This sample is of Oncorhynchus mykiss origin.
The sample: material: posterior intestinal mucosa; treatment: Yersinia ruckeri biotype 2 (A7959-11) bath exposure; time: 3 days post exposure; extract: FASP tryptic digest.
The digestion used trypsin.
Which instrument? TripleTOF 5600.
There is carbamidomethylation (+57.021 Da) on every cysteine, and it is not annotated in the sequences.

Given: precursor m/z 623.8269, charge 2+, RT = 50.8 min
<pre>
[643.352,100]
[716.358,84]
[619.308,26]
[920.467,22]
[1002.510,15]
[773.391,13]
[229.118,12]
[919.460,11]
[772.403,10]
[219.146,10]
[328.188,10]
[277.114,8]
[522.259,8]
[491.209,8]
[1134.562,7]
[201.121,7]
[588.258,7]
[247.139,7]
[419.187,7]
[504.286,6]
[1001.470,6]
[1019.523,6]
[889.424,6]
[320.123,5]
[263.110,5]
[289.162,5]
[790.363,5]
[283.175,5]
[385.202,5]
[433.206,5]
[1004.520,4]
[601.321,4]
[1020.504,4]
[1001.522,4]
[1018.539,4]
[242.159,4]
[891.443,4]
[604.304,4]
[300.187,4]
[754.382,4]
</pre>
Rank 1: IDVFEPGTVGGR (probable)
Elemental formula: C55H87N15O18
Precursor mass error: +3.1 ppm
Cleavages seen: 5 of 11
Measured neutral mass: 1245.639 Da
Peaks accounted for:
<pre>
[643.352,100] <y7>
[716.358,84] <?>
[619.308,26] <?>
[920.467,22] <?>
[1002.510,15] <?>
[773.391,13] <?>
[229.118,12] <b2>
[919.460,11] <y9>
[772.403,10] <y8>
[219.146,10] <?>
[328.188,10] <b3>
[277.114,8] <?>
[522.259,8] <?>
[491.209,8] <?>
[1134.562,7] <?>
[201.121,7] <a2>
[588.258,7] <?>
[247.139,7] <?>
[419.187,7] <?>
[504.286,6] <?>
[1001.470,6] <?>
[1019.523,6] <?>
[889.424,6] <?>
[320.123,5] <?>
[263.110,5] <?>
[289.162,5] <y3>
[790.363,5] <?>
[283.175,5] <?>
[385.202,5] <?>
[433.206,5] <?>
[1004.520,4] <?>
[601.321,4] <?>
[1020.504,4] <?>
[1001.522,4] <y10-NH3>
[1018.539,4] <y10>
[242.159,4] <?>
[891.443,4] <?>
[604.304,4] <b5>
[300.187,4] <a3>
[754.382,4] <y8-H2O>
</pre>